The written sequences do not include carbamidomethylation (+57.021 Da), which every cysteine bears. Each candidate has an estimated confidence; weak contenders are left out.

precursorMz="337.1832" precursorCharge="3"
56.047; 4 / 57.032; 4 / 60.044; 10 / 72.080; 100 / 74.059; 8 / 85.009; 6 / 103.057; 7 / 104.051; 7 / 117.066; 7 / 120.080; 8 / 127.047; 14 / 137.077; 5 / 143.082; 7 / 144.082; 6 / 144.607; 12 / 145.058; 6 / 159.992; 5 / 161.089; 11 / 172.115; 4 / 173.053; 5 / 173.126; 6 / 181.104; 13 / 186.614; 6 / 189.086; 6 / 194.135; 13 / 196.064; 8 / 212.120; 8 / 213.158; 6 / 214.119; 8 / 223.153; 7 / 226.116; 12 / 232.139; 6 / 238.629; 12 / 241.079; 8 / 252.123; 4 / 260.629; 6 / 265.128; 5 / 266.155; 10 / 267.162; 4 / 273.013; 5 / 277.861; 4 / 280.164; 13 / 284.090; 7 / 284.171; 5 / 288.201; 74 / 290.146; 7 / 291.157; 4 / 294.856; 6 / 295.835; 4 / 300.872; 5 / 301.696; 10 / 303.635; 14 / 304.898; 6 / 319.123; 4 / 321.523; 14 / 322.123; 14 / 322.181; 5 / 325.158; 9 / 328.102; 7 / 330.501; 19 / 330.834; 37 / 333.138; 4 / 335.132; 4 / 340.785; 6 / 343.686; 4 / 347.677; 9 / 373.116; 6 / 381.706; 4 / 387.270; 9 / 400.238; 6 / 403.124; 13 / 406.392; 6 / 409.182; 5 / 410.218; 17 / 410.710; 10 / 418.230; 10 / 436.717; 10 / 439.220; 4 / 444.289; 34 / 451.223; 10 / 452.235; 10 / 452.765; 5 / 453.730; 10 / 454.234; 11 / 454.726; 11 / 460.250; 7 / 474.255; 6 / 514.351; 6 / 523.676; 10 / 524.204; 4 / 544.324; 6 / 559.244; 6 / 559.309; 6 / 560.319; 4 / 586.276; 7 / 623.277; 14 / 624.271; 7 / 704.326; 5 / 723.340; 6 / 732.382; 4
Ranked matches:
#1 AHLEN[+0.9840]GVLR (confidence 0.60)
Observed mass: 1008.528 Da
Labelled peaks:
72.080 V immonium
288.201 y2
444.289 y4
303.635 b6-NH3 2+
623.277 b6
181.104 a2
194.135 y3 2+
280.164 y5 2+
144.607 y2 2+
226.116 b4 2+
451.223 b4
387.270 y3
559.309 y5
322.181 b3
704.326 b7-H2O

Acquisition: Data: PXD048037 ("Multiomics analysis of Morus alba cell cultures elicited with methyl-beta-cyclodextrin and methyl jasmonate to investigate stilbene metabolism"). The sample analysed here came from Morus alba. Experimental condition: material: suspension culture cells; extract: total protein, phenol extraction, tryptic digest; time: 72 h. The digest was prepared with trypsin. MS2 spectra: CID, acquired on 6550 iFunnel Q-TOF LC/MS.